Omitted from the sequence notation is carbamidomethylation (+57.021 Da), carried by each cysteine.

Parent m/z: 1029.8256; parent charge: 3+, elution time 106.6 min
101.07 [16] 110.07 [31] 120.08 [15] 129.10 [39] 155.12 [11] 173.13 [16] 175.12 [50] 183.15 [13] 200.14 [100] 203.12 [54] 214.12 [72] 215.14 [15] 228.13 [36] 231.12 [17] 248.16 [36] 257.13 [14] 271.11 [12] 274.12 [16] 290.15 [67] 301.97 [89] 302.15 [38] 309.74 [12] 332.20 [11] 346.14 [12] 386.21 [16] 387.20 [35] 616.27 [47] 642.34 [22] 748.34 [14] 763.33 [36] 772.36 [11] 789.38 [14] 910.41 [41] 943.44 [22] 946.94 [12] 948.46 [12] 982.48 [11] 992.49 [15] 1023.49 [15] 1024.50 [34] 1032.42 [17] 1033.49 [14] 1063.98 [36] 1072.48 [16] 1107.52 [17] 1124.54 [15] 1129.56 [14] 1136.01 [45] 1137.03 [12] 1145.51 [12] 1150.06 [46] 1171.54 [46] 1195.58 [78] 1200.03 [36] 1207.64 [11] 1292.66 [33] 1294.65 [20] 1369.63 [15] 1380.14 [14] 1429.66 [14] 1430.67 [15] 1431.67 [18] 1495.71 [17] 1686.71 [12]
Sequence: NITGFQQPHGFDSVQHVATLFFGGPDDR [99%]
Calculated monoisotopic mass: 3086.4635 Da; Mass error: -2.8 ppm; Explained intensity: 46%; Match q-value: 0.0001
Peak assignments:
  101.07 imm. Q
  110.07 imm. H
  120.08 imm. F
  175.12 y1
  200.14 a2
  215.14 internal-IT
  228.13 b2
  257.13 internal-QQ
  290.15 y2
  386.21 b4
  616.27 y6
  763.33 y7
  772.36 b7-NH3
  789.38 b7
  910.41 y8
  946.94 b17++
  982.48 b18++
  1023.49 b9
  1024.50 b19-NH3++
  1107.52 y10-NH3
  1124.54 y10
  1150.06 y21++
  1195.58 y11
  1294.65 y12
  1380.14 y25++
  1429.66 b13
  1430.67 y26++

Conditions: The biological material was derived from Arabidopsis thaliana. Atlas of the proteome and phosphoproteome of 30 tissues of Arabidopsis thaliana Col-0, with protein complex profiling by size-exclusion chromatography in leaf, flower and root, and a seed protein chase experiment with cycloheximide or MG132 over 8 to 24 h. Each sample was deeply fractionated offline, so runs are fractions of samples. The sample: strain: Columbia-0; genotype: wild type. Enzymatic digestion was performed using trypsin. How were the spectra acquired? On Q Exactive HF, using HCD.